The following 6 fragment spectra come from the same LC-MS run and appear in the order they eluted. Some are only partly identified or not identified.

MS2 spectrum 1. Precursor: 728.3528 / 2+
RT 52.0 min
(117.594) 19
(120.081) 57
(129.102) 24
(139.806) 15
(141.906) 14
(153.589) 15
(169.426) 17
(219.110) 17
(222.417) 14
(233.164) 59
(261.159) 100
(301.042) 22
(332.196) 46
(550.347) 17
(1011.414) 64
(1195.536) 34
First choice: LFAIGFC(cam)DRDNK - 90%
Calculated mass: 1454.6976 Da
Intensity explained: 72%
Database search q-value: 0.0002
Order taken from the database: L1-F2, G5-D10, N11-K12
Annotation: 120.081 imm F; 129.102 y1-H2O; 233.164 a2; 261.159 b2; 332.196 b3; 1011.414 y8; 1195.536 b10

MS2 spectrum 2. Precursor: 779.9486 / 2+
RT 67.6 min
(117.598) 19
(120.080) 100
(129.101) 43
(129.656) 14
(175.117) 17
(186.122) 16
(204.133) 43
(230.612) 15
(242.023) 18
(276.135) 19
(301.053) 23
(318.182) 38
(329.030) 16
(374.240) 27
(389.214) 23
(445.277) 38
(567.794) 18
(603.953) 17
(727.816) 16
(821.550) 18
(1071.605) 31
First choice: LGFAVGNKDVLAGLGK - 90%
Calculated mass: 1557.8879 Da
Intensity explained: 66%
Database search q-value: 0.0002
Order taken from the database: L1-F3, G6-L11, G13-L14, G15-K16
Annotation: 120.080 imm F; 129.101 y1-H2O; 186.122 y2-H2O; 204.133 y2; 276.135 internal GFA; 318.182 b3; 374.240 y4; 389.214 b4; 445.277 y5; 1071.605 y11

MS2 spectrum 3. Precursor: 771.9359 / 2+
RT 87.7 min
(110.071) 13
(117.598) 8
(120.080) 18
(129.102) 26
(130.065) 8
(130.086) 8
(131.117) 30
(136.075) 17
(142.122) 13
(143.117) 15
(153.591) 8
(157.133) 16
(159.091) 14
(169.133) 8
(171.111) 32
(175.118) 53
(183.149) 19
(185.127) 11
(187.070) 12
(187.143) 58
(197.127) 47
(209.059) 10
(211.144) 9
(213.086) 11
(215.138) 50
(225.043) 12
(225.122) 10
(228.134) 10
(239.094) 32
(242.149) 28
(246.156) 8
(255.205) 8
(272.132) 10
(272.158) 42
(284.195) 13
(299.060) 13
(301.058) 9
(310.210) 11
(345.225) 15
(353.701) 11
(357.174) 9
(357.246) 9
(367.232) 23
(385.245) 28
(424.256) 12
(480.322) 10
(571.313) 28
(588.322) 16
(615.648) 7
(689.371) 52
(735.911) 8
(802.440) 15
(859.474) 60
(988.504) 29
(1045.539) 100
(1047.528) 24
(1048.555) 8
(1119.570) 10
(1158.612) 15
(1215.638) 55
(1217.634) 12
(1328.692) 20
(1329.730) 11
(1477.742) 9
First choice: ITIGLGEGITGWVAR - 99%
Calculated mass: 1541.8566 Da
Intensity explained: 60%
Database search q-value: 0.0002
Order taken from the database: I1-T2, G8-I9, G11-W12
Annotation: 143.117 internal IG-CO; 159.091 imm W; 171.111 internal IG; 175.118 y1; 187.070 internal GE; 187.143 a2; 197.127 b2-H2O; 215.138 b2; 228.134 internal GLG; 246.156 y2; 272.158 internal TIG; 284.195 internal IGL; 310.210 b3-H2O; 345.225 y3; 357.174 internal GLGE; 357.246 a4; 367.232 b4-H2O; 385.245 b4; 480.322 b5-H2O; 588.322 y5; 689.371 y6; 859.474 y8; 988.504 y9; 1045.539 y10; 1158.612 y11; 1215.638 y12

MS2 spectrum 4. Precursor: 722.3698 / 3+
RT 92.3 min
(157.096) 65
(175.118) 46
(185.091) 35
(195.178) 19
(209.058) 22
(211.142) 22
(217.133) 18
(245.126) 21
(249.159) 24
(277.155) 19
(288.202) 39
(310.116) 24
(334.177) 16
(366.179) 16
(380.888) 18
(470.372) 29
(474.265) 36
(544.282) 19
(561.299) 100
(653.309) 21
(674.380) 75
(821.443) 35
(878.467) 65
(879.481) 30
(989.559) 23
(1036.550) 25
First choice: SPFYVLHGDLSAGFLSGELR - 90%
Calculated mass: 2164.0953 Da
Intensity explained: 65%
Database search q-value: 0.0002
Order taken from the database: S1-P2, F3-L10, S11-A12, G17-E18
Annotation: 157.096 a2; 175.118 y1; 185.091 b2; 217.133 internal PF-CO; 245.126 internal PF; 288.202 y2; 474.265 y4; 561.299 y5; 674.380 y6; 821.443 y7; 878.467 y8; 1036.550 y10

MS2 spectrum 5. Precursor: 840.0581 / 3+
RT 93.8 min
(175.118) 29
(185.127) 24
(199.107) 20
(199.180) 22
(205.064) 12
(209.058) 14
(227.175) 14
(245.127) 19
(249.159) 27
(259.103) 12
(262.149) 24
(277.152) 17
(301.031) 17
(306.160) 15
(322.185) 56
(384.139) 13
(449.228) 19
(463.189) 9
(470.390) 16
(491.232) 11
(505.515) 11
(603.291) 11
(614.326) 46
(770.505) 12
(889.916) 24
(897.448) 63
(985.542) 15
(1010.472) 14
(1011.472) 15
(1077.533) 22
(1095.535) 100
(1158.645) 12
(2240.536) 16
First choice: LALSNGMEMGGFSQPTPADYLYR - 60%
Annotation: 175.118 y1; 185.127 b2; 199.107 internal PT; 249.159 internal YL-CO; 259.103 internal SNG; 277.152 internal YL; 449.228 y7++; 491.232 y8-NH3++; 603.291 y10-H2O++; 614.326 y4; 897.448 y7; 1077.533 y9-H2O; 1095.535 y9

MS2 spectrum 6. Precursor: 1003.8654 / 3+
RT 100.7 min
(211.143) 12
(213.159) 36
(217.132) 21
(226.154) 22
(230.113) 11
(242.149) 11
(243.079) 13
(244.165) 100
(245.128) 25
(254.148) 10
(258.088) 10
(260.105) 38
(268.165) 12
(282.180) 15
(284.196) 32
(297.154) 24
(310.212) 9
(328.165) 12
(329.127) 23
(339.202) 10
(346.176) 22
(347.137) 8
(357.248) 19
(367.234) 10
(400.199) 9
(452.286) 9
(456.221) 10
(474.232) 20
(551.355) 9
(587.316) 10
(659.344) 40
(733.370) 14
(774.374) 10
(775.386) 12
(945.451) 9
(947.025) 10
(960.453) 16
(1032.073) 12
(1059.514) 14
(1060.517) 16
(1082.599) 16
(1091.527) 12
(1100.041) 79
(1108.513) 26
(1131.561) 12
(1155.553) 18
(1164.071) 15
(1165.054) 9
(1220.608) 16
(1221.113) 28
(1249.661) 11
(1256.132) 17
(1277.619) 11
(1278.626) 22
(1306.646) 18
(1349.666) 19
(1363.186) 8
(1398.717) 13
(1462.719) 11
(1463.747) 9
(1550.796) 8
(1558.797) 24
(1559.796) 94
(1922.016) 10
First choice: VLALTALQPVIEVGNPLGDYPDRSWER isolated at M+1 - 90%
Calculated mass: 3007.5767 Da
Intensity explained: 32%
Order taken from the database: V1-L2, P9-D19, P21-D22, R23-R27
Annotation: 213.159 b2; 268.165 internal PLG; 284.196 b3; 310.212 internal PVI; 339.202 internal LQP; 456.221 internal PDRS; 551.355 b6-H2O; 733.370 y5; 945.451 y7; 1091.527 y19-NH3++; 1100.041 y19++; 1108.513 y8; 1155.553 y20-NH3++; 1164.071 y20++; 1220.608 y21++; 1221.113 y21++ iso1; 1256.132 y22++; 1306.646 y23++; 1363.186 y24++; 1398.717 y25++
Likely also present: AGMSVPIAFAVWDGANIER [z=2] - 260.105 b3; 347.137 b4; 659.344 y6; 774.374 y7; 960.453 y8; 1059.514 y9; 1277.619 y11; 1558.797 y14

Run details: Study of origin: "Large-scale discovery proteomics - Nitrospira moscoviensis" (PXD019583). Origin (species): Nitrospira moscoviensis. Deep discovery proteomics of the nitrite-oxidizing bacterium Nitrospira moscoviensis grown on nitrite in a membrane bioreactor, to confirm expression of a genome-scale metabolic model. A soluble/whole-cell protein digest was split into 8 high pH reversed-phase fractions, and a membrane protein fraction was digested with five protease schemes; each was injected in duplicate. Recorded for this sample: run type: fraction series; strain: M-1; genome: NZ_CP011801.1; material: cells; medium: NOB mineral salts medium with nitrite; setting: membrane bioreactor, steady state; extract: soluble protein fraction, high pH reversed-phase fractionated; fraction: high pH fraction 7. Proteolysis: trypsin. Spectra from Q Exactive.